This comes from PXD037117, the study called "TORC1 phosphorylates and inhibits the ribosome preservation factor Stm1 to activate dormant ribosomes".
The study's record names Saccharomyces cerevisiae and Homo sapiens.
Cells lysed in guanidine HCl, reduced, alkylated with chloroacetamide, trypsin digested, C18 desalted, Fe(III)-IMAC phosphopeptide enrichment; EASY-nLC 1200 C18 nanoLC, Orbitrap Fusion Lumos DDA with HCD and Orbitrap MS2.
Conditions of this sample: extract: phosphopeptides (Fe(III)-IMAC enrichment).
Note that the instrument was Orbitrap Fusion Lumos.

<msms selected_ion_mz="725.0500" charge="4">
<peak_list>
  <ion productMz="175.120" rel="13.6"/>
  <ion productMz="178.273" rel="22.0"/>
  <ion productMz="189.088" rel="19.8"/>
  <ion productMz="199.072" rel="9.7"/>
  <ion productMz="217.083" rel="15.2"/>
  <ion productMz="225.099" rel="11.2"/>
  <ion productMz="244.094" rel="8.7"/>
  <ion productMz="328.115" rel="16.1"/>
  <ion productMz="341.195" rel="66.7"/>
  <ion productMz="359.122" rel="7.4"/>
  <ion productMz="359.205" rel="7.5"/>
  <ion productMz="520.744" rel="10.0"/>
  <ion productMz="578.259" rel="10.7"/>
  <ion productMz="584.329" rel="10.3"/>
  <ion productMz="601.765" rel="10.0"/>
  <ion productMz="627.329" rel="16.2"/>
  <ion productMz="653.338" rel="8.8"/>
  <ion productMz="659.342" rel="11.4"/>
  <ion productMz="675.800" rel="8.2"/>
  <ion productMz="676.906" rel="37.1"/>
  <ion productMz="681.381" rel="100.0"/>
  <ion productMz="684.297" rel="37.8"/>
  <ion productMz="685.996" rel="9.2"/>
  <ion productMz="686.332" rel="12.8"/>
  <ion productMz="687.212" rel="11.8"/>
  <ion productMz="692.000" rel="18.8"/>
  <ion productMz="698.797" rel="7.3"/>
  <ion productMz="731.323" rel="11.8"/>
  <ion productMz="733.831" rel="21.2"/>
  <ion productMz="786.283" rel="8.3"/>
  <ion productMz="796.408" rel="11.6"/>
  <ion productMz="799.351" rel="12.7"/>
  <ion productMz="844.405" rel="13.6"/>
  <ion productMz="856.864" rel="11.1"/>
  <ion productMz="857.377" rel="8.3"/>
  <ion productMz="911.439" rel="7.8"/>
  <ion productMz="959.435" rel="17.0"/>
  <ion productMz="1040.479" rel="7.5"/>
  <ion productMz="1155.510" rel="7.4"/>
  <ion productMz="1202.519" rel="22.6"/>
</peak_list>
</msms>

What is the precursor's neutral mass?
From (m/z − 1.00728) × 4 we get 2896.171 Da.

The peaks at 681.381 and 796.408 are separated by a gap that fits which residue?
The gap comes to 115.027. The residue that fits is aspartate (D), residue mass 115.027.

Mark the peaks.
y_1 +R 175.120; y_5 584.329; y_6 +P 681.381; y_6++ 341.195; y_7 +D 796.408; y_8 +D 911.439; y_9 +E 1040.479; y_9++ 520.744; y_10 +D 1155.510; y_10++ 578.259; b_2 +DT 217.083; b_6 731.323; b_7 +L 844.405; b_8 +D 959.435; b_10 +QD 1202.519; b_10++ 601.765; y_12-H3PO4++ 684.297; y_13-H3PO4++ 733.831; y_14-H3PO4++ 799.351; y_15-H3PO4++ 856.864; b_2-H2O 199.072; b_3-H2O 328.115; a_2 189.088; internal SH 225.099; internal DQ 244.094; internal DQD 359.122; y_15-H3PO4++ 13C 857.377

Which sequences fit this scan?
DTEQKELDQDMVT[+79.9663]EDEDDPGSHKR
Confidence: 0.99